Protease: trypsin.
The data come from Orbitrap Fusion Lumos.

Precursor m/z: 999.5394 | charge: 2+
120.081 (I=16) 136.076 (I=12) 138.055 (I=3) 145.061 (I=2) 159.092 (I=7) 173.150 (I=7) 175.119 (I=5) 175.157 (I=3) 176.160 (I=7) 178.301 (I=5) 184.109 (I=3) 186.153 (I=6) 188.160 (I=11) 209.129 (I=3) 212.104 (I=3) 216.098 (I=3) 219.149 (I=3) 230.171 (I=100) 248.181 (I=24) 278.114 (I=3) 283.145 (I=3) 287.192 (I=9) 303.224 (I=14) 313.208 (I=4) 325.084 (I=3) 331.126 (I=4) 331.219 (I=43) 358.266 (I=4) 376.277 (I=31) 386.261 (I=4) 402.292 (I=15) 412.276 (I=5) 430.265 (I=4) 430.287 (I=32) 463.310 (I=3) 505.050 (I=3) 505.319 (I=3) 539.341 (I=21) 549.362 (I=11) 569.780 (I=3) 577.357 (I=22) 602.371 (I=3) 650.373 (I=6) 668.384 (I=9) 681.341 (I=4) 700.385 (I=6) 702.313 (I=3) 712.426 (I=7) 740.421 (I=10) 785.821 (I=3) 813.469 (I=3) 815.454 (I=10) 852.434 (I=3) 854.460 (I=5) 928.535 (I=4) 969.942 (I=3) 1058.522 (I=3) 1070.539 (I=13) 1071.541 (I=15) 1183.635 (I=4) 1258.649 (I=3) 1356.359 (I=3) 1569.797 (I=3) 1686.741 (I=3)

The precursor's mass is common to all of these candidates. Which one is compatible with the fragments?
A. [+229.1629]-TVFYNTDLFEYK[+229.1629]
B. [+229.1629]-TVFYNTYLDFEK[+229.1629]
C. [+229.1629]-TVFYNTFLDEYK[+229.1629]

Answer: A
The matched b and y ions number 12 for A, 8 for B and 9 for C.

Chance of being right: 99%
Peak assignments: imm F 120.081 | imm Y 136.076 | internal NT 216.098 | whole tag 230.171 | internal YN 278.114 | a1 303.224 | internal NTD 331.126 | b1 331.219 | y1-H2O 358.266 | y1 376.277 | a2 402.292 | b2-H2O 412.276 | b2 430.287 | y2 539.341 | a3 549.362 | b3 577.357 | y3-H2O 650.373 | y3 668.384 | a4 712.426 | b4 740.421 | y4 815.454 | b5 854.460 | y5 928.535 | b7 1070.539 | b7 13C 1071.541 | y8 1258.649